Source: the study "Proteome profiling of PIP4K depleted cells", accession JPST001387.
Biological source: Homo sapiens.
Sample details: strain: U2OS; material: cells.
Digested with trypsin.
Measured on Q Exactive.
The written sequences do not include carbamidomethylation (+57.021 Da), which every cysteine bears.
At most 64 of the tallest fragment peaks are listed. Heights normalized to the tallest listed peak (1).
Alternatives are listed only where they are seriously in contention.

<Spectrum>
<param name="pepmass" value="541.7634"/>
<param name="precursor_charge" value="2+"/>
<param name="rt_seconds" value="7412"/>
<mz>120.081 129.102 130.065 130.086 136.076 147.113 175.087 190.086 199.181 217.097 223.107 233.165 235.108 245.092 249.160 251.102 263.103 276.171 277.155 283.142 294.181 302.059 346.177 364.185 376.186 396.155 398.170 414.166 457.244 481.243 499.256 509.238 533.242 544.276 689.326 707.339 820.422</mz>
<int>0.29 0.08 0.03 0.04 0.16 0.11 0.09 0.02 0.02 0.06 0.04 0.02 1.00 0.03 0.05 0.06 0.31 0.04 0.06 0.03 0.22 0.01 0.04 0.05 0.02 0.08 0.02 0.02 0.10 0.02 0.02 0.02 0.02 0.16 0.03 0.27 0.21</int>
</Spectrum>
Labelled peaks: imm. F = 120.081, y1-H2O = 129.102, y1-NH3 = 130.086, imm. Y = 136.076, y1 = 147.113, int(YS-CO) = 223.107, a2 = 235.108, b2-H2O = 245.092, int(YS) = 251.102, b2 = 263.103, y2-H2O = 276.171, y2-NH3 = 277.155, y2 = 294.181, int(LYS-H2O) = 346.177, int(LYS) = 364.185, b3 = 376.186, int(YSY-H2O) = 396.155, int(SYF) = 398.170, int(YSY) = 414.166, y3 = 457.244, y4 = 544.276, y5-H2O = 689.326, y5 = 707.339, y6 = 820.422
Top candidate: DFLYSYFK
Certainty: very strong
Elemental formula: C55H71N9O14 | Error: +0.2 ppm | Matched intensity: 89% | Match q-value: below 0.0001 | Organism: Homo sapiens | Order not fixed by the main ion series: D1-F2